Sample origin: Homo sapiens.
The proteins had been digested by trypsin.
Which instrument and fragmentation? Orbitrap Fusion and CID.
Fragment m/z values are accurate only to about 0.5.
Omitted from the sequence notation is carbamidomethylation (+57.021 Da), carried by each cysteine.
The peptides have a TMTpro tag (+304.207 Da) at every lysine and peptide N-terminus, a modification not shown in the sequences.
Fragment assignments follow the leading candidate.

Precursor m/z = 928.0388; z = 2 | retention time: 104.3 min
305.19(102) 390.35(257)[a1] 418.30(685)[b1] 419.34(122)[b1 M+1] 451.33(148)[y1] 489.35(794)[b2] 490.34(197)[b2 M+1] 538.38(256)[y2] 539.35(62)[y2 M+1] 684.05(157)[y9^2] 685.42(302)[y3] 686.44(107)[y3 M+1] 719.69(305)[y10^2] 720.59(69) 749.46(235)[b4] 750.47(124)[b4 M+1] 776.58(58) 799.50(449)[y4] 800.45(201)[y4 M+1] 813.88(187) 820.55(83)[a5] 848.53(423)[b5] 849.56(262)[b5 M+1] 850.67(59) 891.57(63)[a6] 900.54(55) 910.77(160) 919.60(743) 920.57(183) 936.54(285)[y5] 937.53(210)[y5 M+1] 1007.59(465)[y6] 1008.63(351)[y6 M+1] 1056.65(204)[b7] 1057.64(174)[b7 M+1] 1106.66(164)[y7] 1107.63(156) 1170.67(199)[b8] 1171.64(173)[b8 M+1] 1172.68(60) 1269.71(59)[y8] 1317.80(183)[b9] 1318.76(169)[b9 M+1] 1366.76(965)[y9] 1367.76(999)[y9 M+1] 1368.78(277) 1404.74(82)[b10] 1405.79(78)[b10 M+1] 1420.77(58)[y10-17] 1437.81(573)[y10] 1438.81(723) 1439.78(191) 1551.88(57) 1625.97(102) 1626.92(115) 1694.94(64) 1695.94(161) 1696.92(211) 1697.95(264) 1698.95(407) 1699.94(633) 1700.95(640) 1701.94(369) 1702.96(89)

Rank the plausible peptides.
IAPYVAHNFSK
Assignment confidence: very strong
Other possibilities: none